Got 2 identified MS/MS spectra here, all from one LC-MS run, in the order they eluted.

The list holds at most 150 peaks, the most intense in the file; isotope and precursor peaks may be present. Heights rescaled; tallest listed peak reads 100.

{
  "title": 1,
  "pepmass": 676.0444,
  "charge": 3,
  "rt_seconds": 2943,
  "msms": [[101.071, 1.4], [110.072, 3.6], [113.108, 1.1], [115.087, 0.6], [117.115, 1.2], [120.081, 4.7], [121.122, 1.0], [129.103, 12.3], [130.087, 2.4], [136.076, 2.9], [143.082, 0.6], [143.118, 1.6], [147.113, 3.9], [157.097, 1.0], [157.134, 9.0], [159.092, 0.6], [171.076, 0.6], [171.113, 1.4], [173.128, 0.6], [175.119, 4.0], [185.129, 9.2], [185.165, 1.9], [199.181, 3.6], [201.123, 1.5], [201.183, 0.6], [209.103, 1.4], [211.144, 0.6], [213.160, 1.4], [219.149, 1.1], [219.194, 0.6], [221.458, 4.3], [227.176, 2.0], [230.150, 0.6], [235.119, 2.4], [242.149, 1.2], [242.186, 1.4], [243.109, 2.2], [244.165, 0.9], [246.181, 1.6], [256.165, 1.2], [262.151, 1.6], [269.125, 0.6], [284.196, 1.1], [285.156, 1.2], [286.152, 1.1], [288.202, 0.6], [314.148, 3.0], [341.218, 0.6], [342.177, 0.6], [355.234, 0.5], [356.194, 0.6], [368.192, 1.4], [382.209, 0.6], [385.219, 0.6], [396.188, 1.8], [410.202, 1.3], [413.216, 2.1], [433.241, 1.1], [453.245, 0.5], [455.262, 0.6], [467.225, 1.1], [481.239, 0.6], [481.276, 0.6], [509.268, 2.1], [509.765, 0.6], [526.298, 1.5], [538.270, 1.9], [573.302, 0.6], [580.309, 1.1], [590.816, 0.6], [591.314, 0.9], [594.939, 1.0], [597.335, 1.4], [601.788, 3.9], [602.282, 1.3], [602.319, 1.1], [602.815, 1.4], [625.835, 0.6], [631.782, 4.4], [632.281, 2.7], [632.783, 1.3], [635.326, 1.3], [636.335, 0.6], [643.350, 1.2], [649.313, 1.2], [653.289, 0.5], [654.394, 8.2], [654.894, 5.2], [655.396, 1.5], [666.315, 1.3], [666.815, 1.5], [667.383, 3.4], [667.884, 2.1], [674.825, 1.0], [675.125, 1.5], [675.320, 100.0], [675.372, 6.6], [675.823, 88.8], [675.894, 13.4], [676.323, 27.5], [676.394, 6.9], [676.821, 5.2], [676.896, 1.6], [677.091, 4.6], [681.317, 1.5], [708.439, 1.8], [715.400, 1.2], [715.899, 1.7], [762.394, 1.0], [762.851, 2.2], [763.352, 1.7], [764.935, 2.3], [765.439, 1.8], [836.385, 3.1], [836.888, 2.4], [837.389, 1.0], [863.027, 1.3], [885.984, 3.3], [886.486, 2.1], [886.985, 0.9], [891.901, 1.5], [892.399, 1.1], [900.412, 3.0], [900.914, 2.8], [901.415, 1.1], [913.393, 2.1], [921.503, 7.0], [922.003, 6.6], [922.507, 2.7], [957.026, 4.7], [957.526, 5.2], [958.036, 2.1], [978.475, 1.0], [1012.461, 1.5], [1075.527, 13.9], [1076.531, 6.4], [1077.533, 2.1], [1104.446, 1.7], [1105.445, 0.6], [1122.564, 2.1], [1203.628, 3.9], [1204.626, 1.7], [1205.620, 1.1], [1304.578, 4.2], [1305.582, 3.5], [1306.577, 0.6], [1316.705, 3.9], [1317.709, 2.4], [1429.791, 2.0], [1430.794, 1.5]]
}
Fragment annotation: y1-18 = 129.103; y1-17 = 130.087; y1 = 147.113; a2 = 157.134; b2 = 185.129; y2-17 = 201.123; int. AGN = 243.109; b3 = 256.165; int. AVI = 284.196; int. NAV = 285.156; int. AAGN = 314.148; int. GNAV = 342.177; b5-17 = 410.202; y4 = 433.241; b6-17 = 481.239; y10^2 = 538.270; b7-17 = 580.309; b7 = 597.335; y11^2 = 602.319; y11^2 iso1 = 602.815; y6 = 649.313; y13^2 = 715.400; y13^2 iso1 = 715.899; y7 = 762.394; y14^2 = 764.935; y14^2 iso1 = 765.439; y17^2 = 885.984; y17^2 iso1 = 886.486; y17^2 iso2 = 886.985; y18^2 = 921.503; y18^2 iso1 = 922.003; y18^2 iso2 = 922.507; y19^2 = 957.026; y19^2 iso1 = 957.526; y19^2 iso2 = 958.036; y9 = 978.475; y10 = 1075.527; y10 iso1 = 1076.531; y10 iso2 = 1077.533; y11 = 1203.628; y11 iso1 = 1204.626; y11 iso2 = 1205.620; y12 = 1316.705; y12 iso1 = 1317.709; y13 = 1429.791; y13 iso1 = 1430.794
Assignment: IAAGNAVIIKPSELSENTAK (near certain)
Bond coverage: 13 of 19
Protein match: Aldehyde dehydrogenase family 3 member A2 (ALDH3A2, P51648)
Location: 126-145
Precursor neutral mass: 2025.111 Da

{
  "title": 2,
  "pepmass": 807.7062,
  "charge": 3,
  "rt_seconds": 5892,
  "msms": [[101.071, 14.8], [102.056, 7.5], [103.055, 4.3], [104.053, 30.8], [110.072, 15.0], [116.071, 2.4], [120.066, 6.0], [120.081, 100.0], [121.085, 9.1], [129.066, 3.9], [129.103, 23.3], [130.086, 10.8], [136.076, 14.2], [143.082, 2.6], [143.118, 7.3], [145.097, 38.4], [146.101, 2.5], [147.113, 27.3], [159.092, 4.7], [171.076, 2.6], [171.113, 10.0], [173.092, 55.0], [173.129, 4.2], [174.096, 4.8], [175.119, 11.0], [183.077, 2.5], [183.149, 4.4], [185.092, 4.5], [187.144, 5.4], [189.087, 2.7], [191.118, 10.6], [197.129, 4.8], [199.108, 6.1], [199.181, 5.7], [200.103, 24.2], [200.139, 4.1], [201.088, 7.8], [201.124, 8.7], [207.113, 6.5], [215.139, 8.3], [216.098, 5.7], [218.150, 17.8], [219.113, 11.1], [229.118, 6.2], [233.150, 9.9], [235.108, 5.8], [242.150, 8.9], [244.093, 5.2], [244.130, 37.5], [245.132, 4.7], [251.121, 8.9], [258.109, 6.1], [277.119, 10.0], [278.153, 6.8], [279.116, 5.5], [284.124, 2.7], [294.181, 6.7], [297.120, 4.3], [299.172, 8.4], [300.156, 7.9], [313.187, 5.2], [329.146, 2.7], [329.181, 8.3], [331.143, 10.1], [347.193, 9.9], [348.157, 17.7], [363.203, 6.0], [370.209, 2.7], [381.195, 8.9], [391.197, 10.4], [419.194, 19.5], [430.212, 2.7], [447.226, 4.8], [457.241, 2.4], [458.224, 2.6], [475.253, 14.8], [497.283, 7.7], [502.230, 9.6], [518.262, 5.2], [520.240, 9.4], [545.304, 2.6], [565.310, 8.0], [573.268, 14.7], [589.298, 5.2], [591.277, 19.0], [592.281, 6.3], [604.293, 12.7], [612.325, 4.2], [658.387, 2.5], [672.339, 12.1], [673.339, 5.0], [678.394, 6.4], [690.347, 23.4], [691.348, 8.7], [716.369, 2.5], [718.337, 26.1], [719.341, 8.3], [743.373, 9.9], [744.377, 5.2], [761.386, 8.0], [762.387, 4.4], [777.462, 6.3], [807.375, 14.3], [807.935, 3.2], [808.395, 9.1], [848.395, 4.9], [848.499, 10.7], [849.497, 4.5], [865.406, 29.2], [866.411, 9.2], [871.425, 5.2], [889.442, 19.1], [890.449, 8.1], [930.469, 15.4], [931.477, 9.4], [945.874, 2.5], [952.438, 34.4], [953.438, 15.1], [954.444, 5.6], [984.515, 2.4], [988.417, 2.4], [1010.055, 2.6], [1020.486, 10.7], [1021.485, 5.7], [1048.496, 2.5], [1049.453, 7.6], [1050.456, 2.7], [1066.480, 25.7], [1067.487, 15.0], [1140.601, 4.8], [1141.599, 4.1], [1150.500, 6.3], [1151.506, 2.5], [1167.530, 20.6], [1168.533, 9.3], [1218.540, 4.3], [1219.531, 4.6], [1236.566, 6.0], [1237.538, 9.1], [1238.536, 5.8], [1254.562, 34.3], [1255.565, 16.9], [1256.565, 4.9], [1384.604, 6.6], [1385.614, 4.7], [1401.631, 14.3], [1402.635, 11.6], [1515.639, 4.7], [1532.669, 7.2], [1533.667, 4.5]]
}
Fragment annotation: immonium Q = 101.071; immonium E = 102.056; immonium M = 104.053; immonium F = 120.081; immonium F iso1 = 121.085; y1-18 = 129.103; y1-17 = 130.086; int. AA = 143.082; int. AV-28 = 143.118; a2 = 145.097; a2 iso1 = 146.101; y1 = 147.113; int. ST-18 = 171.076; int. AV = 171.113; b2 = 173.092; b2 iso1 = 174.096; int. EA-18 = 183.077; int. ST = 189.087; int. AF-28 = 191.118; int. AQ = 200.103; y2-18 = 200.139; int. EA = 201.088; y2-17 = 201.124; int. FS-28 = 207.113; int. TN = 216.098; y2 = 218.150; int. AF = 219.113; int. FS = 235.108; int. AVA = 242.150; int. NE = 244.093; b3 = 244.130; b3 iso1 = 245.132; int. MF-28 = 251.121; int. EQ = 258.109; int. FE = 277.119; int. MF = 279.116; int. VAQ = 299.172; int. EAV = 300.156; int. QEA = 329.146; y3-18 = 329.181; int. AQM = 331.143; y3 = 347.193; int. AFE = 348.157; a4 = 363.203; int. AVAQ = 370.209; b4 = 391.197; int. AAFE = 419.194; int. VAQM = 430.212; int. FEAV = 447.226; y4-18 = 457.241; y4-17 = 458.224; y4 = 475.253; b5-18 = 502.230; b5 = 520.240; b6-18 = 573.268; b6 = 591.277; b6 iso1 = 592.281; y5 = 604.293; b7-18 = 672.339; b7-18 iso1 = 673.339; b7 = 690.347; b7 iso1 = 691.348; y6 = 718.337; y6 iso1 = 719.341; b8-18 = 743.373; b8-18 iso1 = 744.377; b8 = 761.386; b8 iso1 = 762.387; y7 = 865.406; y7 iso1 = 866.411; b9-18 = 871.425; b9 = 889.442; b9 iso1 = 890.449; y8 = 952.438; y8 iso1 = 953.438; y8 iso2 = 954.444; b10 = 1020.486; b10 iso1 = 1021.485; y9-17 = 1049.453; y9-17 iso1 = 1050.456; y9 = 1066.480; y9 iso1 = 1067.487; y10-17 = 1150.500; y10-17 iso1 = 1151.506; b12-18 = 1236.566; y12-17 = 1384.604; y12-17 iso1 = 1385.614; y12 = 1401.631; y12 iso1 = 1402.635; y13-17 = 1515.639; y13 = 1532.669; y13 iso1 = 1533.667
Assignment: TAAFEAVAQMFSTNSFNEQEAK (near certain)
Bond coverage: 18 of 21
Protein match: Exportin-7 (XPO7, Q9UIA9)
Location: 695-716
Precursor neutral mass: 2420.097 Da

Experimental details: The sample under study is from Homo sapiens. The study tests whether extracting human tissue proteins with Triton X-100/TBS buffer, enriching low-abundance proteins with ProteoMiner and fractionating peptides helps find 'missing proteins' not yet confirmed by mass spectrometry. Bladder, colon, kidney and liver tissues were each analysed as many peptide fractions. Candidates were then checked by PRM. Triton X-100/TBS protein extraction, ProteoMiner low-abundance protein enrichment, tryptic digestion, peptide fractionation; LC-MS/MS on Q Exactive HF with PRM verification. Recorded for this sample: material: kidney tissue; method: LC-MS/MS, Q Exactive HF. The method of fragmentation was HCD.